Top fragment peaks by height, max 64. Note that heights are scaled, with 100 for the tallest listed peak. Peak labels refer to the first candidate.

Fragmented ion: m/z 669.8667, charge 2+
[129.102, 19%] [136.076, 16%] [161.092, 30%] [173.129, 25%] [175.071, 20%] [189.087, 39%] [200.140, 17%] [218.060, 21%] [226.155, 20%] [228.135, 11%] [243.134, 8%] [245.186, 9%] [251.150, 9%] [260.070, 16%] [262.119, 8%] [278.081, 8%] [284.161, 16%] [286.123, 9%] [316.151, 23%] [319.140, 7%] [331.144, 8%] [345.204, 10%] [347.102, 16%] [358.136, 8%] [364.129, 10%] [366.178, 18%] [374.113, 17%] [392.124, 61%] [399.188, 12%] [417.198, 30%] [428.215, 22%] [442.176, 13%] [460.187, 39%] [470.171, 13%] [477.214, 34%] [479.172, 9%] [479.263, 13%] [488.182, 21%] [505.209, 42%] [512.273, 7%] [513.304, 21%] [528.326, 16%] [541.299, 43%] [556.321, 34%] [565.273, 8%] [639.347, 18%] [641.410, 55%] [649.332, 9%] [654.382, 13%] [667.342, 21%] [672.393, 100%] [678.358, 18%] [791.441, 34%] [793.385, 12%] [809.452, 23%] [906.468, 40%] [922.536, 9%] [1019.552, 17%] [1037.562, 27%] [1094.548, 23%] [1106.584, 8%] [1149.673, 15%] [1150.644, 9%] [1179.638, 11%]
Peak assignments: 672.393 -> y6, 541.299 -> int PKSDL, 189.087 -> b2, 791.441 -> y7-H2O, 417.198 -> b4, 161.092 -> a2, 1037.562 -> y9, 1094.548 -> b10, 316.151 -> int SID, 809.452 -> y7, 428.215 -> int PKSD, 667.342 -> b6, 366.178 -> int DLH, 639.347 -> a6, 1019.552 -> y9-H2O, 284.161 -> b3-H2O, 479.263 -> int IDLH, 654.382 -> y6-H2O, 399.188 -> b4-H2O, 922.536 -> y8, 245.186 -> y2, 1150.644 -> y10, 649.332 -> b6-H2O, 512.273 -> b5-H2O
ID: TSIDLHPKSDLL
Assignment confidence: 0.99
Competing matches: none found
Modifications: none | Molecular formula: C59H99N15O20 | Theoretical neutral mass: 1337.7191 Da | Error: -0.2 ppm | Cleavages seen: 6 of 11 | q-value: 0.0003 | Precursor neutral mass: 1337.719 Da | Order taken from the database: T1-S2, P7-D10

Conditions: Material from Caenorhabditis elegans was analysed. Conditions of this sample: strain: syp-4::ha(ie29); gfp::cosa-1(meIs8); genotype: HA-tagged SYP-4, GFP-tagged COSA-1; material: meiotic nuclei from germline; time: young adult (48 hours after L1); medium: peptone-enriched nematode growth medium with E. coli OP50; treatment: bait: anti-HA antibody (SYP-4::HA); extract: anti-HA immunoprecipitation, in-gel digestion. Digestion enzyme: chymotrypsin.